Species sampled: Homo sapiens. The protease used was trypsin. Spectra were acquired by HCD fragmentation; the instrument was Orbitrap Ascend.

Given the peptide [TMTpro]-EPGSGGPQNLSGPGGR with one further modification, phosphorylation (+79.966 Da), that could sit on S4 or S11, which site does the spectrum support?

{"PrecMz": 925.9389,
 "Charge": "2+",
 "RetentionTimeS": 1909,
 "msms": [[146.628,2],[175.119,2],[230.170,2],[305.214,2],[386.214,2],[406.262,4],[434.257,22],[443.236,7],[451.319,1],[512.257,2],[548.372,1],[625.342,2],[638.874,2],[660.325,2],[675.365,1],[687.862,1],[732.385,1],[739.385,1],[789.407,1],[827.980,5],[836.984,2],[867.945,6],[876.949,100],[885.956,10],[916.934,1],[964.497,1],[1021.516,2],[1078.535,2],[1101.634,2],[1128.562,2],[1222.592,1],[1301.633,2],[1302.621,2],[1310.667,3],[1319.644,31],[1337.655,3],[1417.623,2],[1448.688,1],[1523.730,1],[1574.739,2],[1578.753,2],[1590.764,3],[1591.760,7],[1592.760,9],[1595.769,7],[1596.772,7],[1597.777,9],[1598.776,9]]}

ion(s): b4 at 675.365, b6 at 789.407 and b9 at 1128.562 | fits: S11 | does not fit: S4. [TMTpro]-EPGSGGPQNLS[Phospho]GPGGR, modified at S11.

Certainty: almost certain
Identified fragments:
175.119 y1
305.214 tag ion
386.214 y4
406.262 a1
434.257 b1
443.236 y5
512.257 y6-H3PO4
625.342 y7-H3PO4
660.325 y15-H3PO4++
675.365 b4
732.385 b5
739.385 y8-H3PO4
789.407 b6
876.949 prec-H3PO4++
916.934 prec-H2O++
964.497 y10-H3PO4
1021.516 y11-H3PO4
1078.535 y12-H3PO4
1128.562 b9
1222.592 y14-H3PO4
1310.667 b11-H3PO4
1319.644 y15-H3PO4
1417.623 y15